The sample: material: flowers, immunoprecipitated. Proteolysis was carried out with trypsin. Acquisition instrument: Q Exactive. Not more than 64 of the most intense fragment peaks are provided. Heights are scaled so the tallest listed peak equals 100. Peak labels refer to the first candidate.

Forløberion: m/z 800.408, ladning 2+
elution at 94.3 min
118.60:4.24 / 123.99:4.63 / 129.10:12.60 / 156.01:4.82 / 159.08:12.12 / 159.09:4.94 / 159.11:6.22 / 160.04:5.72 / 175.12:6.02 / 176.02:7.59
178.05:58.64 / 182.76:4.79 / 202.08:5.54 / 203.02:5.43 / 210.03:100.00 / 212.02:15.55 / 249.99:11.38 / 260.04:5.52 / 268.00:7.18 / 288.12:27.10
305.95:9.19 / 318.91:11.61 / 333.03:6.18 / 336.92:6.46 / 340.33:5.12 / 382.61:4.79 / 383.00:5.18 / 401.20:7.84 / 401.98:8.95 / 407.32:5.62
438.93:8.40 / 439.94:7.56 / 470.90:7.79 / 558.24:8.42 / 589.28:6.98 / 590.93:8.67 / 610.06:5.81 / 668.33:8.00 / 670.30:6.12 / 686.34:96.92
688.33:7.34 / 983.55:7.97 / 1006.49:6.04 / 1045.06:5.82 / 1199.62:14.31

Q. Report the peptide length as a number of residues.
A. Number of residues: 15.

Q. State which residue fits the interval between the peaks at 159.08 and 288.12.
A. The peaks are 129.04 apart, matching glutamate (E) with residue mass 129.04.

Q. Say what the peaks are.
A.
589.28,y5
686.34,y6 +P
983.55,y9 +ALL
1199.62,y11 +SE
159.08,b2 +SA
288.12,b3 +E
401.20,b4 +I
688.33,b7 +SEA
129.10,y1-H2O
668.33,y6-H2O
670.30,b7-H2O

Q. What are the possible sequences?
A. SAEISEALLPPESEK
Match confidence: confident